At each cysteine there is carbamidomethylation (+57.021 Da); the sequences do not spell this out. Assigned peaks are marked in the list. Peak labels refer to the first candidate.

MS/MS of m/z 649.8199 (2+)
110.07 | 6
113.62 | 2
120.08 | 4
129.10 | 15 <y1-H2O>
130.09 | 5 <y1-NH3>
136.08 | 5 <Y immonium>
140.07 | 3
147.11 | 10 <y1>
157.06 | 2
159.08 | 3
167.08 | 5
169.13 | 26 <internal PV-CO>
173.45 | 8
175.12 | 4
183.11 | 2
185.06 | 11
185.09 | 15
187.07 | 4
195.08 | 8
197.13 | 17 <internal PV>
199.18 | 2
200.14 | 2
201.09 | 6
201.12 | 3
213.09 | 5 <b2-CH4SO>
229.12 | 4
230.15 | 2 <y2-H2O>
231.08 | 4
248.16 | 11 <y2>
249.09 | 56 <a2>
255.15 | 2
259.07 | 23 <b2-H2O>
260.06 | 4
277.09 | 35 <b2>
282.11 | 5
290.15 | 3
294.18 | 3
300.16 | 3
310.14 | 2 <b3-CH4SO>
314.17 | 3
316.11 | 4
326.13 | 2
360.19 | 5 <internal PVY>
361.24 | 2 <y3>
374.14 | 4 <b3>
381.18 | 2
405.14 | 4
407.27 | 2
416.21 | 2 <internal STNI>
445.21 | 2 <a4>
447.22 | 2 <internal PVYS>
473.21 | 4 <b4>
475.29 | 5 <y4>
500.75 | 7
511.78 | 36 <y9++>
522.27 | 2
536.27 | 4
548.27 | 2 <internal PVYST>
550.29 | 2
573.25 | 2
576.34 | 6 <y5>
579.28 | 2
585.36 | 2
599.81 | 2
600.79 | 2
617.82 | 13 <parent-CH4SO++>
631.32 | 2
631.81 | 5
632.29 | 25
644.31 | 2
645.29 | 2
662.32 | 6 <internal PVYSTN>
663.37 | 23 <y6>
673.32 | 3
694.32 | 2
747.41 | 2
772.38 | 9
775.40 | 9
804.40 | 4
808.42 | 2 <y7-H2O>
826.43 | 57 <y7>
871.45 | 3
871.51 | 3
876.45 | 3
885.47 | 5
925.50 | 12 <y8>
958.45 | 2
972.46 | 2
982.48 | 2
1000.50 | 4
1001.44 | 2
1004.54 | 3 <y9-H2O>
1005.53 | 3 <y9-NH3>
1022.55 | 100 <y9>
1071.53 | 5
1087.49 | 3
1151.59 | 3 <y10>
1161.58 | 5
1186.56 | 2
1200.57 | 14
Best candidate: M[+15.9949]EPVYSTNITK (confidence 99%)
Mods: oxidation on M1 | Chemical formula: C56H91N13O20S | Bonds covered: 10 of 10 | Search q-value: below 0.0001 | Protein match: Sulfur carrier protein FdhD (fdhD, A0AA86AQS4) | Residues: 1-11 | Taxon: Sulfurospirillum multivorans

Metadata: Species in the dataset: Sulfurospirillum multivorans and Sulfurospirillum cavolei NBRC 109482. The proteins were cleaved with trypsin. Measured on Orbitrap Fusion (HCD).